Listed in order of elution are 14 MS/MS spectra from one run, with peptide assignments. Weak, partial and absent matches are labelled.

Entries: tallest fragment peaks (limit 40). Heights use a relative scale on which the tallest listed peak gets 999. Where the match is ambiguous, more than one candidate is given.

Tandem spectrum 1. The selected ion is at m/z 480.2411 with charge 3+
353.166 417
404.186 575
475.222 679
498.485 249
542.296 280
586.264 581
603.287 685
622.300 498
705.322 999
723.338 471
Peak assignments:
404.19,y4
475.22,y5 +A
603.29,y6 +Q
622.30,b7
723.34,b8 +T
586.26,y6-NH3
705.32,b8-H2O
353.17,b8-H2O++
Possible identities:
1. HGVEAGATLQAGGDR - good
Elemental formula: C58H95N21O22
Intensity explained: 90%

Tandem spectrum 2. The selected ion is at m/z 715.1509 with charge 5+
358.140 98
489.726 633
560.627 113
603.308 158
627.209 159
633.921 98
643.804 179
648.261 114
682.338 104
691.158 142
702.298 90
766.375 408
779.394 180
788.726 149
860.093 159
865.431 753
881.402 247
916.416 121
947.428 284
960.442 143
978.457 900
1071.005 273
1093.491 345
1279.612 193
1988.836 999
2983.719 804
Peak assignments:
603.31,y5
766.38,y6 +Y
881.40,y7 +D
978.46,y8 +P
489.73,y8++
1093.49,y9 +D
947.43,y17++
865.43,b25+++
960.44,y8-H2O
Possible identities:
1. LNVKPSKPSKPSDNGEGGDKEQSVDPDYNLNDK - tentative

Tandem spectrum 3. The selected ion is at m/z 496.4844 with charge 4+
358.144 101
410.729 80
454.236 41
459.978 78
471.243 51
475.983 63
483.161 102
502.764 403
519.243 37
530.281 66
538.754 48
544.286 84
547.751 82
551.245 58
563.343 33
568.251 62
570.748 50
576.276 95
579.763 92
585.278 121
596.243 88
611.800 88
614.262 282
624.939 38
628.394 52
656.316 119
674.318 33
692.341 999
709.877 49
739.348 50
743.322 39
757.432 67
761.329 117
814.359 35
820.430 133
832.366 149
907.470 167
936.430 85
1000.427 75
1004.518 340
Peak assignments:
692.34,y6
820.43,y7 +K
907.47,y8 +S
454.24,y8++
1004.52,y9 +P
502.76,y9++
576.28,y10++ +M(+15.99)
611.80,y11++ +A
614.26,b5
761.33,b6 +F
832.37,b7 +A
674.32,y6-H2O
483.16,b4-H2O
596.24,b5-H2O
743.32,b6-H2O
814.36,b7-H2O
Possible identities:
1. EHSM(+15.99)IFAM(+15.99)PSKPGEFSR - good
Elemental formula: C86H131N23O27S2
Intensity explained: 65%

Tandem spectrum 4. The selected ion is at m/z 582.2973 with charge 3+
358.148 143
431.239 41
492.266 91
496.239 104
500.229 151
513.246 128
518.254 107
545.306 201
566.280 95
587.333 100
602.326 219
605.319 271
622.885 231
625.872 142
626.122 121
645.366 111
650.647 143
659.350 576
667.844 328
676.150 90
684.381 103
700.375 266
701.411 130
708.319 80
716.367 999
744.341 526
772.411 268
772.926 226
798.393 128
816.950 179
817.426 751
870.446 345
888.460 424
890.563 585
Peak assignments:
545.31,y6
602.33,y7 +G
659.35,y8 +G
716.37,y9 +G
817.43,y10 +T
888.46,y11 +A
518.25,b5
744.34,b7 +PE
870.45,y11-H2O
492.27,y12-H2O++
605.32,y14-H2O++
500.23,b5-H2O
Possible identities:
1. ISETSPEIATGGGGGNIGK - good
Elemental formula: C72H121N21O29
Intensity explained: 55%

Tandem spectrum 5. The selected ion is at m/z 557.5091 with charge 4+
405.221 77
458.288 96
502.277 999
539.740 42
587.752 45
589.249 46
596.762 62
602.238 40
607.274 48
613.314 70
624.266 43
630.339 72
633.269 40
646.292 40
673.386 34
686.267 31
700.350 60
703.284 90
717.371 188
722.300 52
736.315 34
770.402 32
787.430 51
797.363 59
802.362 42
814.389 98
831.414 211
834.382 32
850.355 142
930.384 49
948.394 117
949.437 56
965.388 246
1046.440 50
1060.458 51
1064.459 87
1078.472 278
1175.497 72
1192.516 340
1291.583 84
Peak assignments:
607.27,y4
1078.47,y9
539.74,y9++
834.38,y14++
1064.46,y19++
1060.46,y9-H2O
802.36,b16-NH3++
Possible identities:
1. VTTNSGEQFKGDTPSAC(+57.02)WNK - speculative

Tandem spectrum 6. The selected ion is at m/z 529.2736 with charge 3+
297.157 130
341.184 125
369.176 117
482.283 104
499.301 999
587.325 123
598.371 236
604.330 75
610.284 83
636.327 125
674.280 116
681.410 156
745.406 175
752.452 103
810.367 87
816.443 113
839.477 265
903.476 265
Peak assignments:
499.30,y5
598.37,y6 +V
745.41,y7 +M(+15.99)
816.44,y8 +A
903.48,y9 +S
636.33,y13++
681.41,y7-CH4SO
839.48,y9-CH4SO
604.33,y13-CH4SO++
297.16,b3-H2O
369.18,internal-VPGD
Possible identities:
1. NTVPGDVSAM(+15.99)VPGGIR - good
Elemental formula: C66H112N20O23S
Intensity explained: 78%

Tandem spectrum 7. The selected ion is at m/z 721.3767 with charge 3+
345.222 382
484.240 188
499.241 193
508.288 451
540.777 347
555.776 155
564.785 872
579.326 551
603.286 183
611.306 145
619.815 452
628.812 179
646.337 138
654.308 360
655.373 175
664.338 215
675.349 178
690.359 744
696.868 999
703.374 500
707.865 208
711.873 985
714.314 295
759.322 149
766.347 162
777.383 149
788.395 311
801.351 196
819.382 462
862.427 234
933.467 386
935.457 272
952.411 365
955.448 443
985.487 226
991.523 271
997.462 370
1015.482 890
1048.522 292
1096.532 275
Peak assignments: none made
Possible identities: unknown

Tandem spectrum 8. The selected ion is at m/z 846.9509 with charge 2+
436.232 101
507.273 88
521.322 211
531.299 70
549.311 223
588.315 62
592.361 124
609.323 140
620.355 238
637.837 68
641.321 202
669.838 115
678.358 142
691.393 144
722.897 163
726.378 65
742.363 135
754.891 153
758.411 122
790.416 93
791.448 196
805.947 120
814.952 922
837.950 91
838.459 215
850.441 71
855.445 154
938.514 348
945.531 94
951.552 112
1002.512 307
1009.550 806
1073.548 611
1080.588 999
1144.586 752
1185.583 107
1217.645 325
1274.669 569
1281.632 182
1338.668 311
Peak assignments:
742.36,y6
855.45,y7 +L
1002.51,y8 +F
1073.55,y9 +A
1144.59,y10 +A
1281.63,y11 +H
641.32,y11++
1338.67,y12 +G
669.84,y12++
726.38,y13++ +L
754.89,y14++ +G
790.42,y15++ +A
549.31,b6
620.36,b7 +A
691.39,b8 +A
838.46,b9 +F
951.55,b10 +L
678.36,y6-CH4SO
791.45,y7-CH4SO
938.51,y8-CH4SO
1009.55,y9-CH4SO
1217.65,y11-CH4SO
609.32,y11-CH4SO++
1274.67,y12-CH4SO
637.84,y12-CH4SO++
758.41,y15-CH4SO++
531.30,b6-H2O
1080.59,b11-H2O
521.32,a6
592.36,a7
814.95,prec-CH4SO++
837.95,prec-H2O++
Possible identities:
1. LAGLGHAAFLFM(+15.99)TTAR - firm
Elemental formula: C77H121N21O20S
Intensity explained: 92%

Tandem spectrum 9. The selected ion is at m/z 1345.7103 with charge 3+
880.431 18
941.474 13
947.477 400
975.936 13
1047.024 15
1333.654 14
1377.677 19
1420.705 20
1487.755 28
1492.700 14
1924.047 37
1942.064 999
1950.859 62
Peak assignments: none made
Possible identities: no reliable match

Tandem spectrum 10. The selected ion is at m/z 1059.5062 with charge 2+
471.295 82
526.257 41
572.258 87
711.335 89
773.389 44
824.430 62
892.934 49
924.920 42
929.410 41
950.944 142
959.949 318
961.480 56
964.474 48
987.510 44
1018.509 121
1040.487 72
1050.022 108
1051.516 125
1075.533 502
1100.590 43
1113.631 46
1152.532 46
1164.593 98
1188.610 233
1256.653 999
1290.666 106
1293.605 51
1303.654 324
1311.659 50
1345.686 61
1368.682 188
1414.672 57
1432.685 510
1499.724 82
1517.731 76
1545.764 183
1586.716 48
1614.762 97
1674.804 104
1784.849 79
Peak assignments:
964.47,y8
1051.52,y9 +S
526.26,y9++
1164.59,y10 +L
1311.66,y11 +F
1368.68,y12 +G
1499.72,y13 +M
1614.76,y14 +D
987.51,y9-CH4SO
1100.59,y10-CH4SO
Possible identities:
1. VFEQDMGFLSSQNEVLM(+15.99)K - good
Elemental formula: C92H144N22O31S2
Intensity explained: 15%
Likely interfering peptide: ALEEEIEDIGGHLNAYTSR (2+), giving b5 572.26, y7 824.43, b8 929.41, y8 961.48, y9 1018.51, y10 1075.53, y11 1188.61, y13 1432.69, y14 1545.76, y15 1674.80

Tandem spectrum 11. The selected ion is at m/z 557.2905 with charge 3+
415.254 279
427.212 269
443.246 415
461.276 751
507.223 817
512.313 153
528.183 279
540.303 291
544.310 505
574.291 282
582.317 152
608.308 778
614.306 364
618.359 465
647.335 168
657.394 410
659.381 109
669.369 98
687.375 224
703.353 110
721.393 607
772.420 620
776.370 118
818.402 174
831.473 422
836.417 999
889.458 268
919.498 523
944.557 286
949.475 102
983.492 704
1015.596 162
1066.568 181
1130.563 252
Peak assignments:
461.28,y5
608.31,y6 +M(+15.99)
721.39,y7 +L
836.42,y8 +D
983.49,y9 +F
1130.56,y10 +F
614.31,y11++ +P
443.25,b4
540.30,b5 +P
687.38,b6 +F
949.48,b8 +FD
544.31,y6-CH4SO
657.39,y7-CH4SO
772.42,y8-CH4SO
818.40,y8-H2O
669.37,b6-H2O
415.25,a4
659.38,a6
507.22,internal-PFFD
Possible identities:
1. LTDLPFFDLM(+15.99)SIGGK - firm
Elemental formula: C77H120N16O23S
Intensity explained: 69%

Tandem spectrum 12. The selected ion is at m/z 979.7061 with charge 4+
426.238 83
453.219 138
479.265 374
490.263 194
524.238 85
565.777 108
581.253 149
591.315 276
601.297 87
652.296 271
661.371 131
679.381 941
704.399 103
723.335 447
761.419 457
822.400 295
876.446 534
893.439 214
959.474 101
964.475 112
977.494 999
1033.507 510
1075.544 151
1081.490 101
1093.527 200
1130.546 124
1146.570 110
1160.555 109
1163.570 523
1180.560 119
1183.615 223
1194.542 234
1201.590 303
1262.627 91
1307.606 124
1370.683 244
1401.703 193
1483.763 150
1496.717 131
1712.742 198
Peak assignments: none made
Possible identities: unassigned

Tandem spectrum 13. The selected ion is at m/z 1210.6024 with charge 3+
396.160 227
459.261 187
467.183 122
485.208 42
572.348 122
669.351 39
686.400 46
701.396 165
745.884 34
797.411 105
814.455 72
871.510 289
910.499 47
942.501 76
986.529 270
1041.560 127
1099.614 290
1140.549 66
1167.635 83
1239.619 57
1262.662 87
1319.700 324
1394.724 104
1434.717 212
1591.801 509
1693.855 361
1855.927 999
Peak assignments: none made
Possible identities: unknown
Part of the spectrum fits: QSQSAPLTVEEQIM(+15.99)TIYTGTNGYLDGLEIGQVR (3+), giving y5 572.35, y6 701.40, y9 986.53, y10 1099.61, y12 1319.70, y15 1591.80, y17 1855.93

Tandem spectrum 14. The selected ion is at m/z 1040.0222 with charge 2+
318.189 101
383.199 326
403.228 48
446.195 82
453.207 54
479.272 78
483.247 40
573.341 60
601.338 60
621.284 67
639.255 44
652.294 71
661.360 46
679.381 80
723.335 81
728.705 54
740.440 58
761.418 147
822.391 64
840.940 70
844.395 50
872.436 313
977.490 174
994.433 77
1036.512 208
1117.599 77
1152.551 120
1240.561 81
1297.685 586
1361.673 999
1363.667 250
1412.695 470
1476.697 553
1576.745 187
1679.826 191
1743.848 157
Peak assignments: none made
Possible identities: no peptide assigned

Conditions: Source species: Arabidopsis thaliana. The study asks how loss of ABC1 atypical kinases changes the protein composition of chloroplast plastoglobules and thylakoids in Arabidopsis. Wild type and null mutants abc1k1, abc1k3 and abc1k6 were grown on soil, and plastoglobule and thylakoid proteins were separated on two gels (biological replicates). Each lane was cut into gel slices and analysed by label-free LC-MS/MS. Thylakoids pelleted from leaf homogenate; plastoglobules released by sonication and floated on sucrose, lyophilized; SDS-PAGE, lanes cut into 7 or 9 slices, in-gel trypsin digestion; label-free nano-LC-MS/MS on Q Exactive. Sample details: strain: Col-0; time: 2.5 weeks growth; medium: soil, 16 hour photoperiod. The protease here was trypsin. Instrument | Q Exactive.